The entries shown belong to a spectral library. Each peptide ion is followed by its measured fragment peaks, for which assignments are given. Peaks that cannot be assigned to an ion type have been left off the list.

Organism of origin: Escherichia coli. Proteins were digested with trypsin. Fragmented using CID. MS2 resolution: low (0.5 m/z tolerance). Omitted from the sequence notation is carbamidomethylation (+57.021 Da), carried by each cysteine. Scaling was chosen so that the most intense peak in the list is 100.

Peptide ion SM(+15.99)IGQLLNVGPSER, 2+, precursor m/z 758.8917
488.11,"43" = y4
489.14,"5" = y4+i
533.10,"5" = b5
545.22,"100" = y5
546.19,"19" = y5+i
628.16,"9" = b6-18
641.85,"12" = y12^2
644.25,"24" = y6
645.25,"8" = y6+i
646.23,"10" = b6
740.31,"16" = y7-18
741.19,"85" = y7-17 or b7-18
856.36,"10" = b8-17
871.33,"26" = y8
872.33,"8" = y8+i
873.36,"12" = b8
954.42,"6" = b9-18
955.39,"21" = b9-17
956.38,"9" = b9-17+i
972.39,"67" = b9
973.32,"17" = b9+i
984.39,"18" = y9
985.42,"7" = y9+i
1011.37,"6" = b10-18
1012.36,"12" = b10-17
1029.43,"26" = b10
1030.38,"7" = b10+i
1169.46,"13" = y11
1282.53,"7" = y12
Assignment confidence: secure

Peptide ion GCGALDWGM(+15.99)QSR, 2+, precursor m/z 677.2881
346.10,"19" = b4
390.10,"23" = y3
431.15,"21" = a5
459.17,"37" = b5
537.19,"22" = y4
568.76,"35" = y10^2
574.14,"46" = b6
577.17,"16" = y5-17
594.17,"91" = y5
595.16,"31" = y5+i
760.19,"46" = b7
761.18,"17" = b7+i
780.26,"87" = y6
781.23,"52" = y6+i
817.25,"13" = b8
895.26,"100" = y7
1008.32,"50" = y8
1009.29,"38" = y8+i
1079.36,"16" = y9
1136.46,"20" = y10
1137.38,"16" = y10+i
Assignment confidence: secure

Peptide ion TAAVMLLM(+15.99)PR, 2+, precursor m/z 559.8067
173.02,"4" = b2
175.10,"4" = y1
244.12,"12" = b3
272.12,"75" = y2
315.15,"8" = a4
343.13,"24" = b4
419.12,"89" = y3
420.06,"13" = y3+i
446.11,"5" = a5
456.13,"9" = b5-18
457.32,"4" = b5-18+i
473.99,"27" = b5 or y8^2
532.15,"77" = y4
533.10,"15" = y4+i
550.88,"24" = parent-18^2
569.19,"22" = b6-18
587.18,"40" = b6
588.18,"10" = b6+i
645.23,"38" = y5
646.23,"9" = y5+i
682.25,"27" = b7-18
683.21,"6" = b7-18+i
700.30,"63" = b7
701.33,"14" = b7+i
776.30,"85" = y6
777.31,"19" = y6+i
829.29,"21" = b8-18
830.25,"7" = b8-18+i
847.33,"100" = b8
848.29,"25" = b8+i
875.36,"17" = y7
876.35,"4" = y7+i
946.39,"11" = y8
Assignment confidence: secure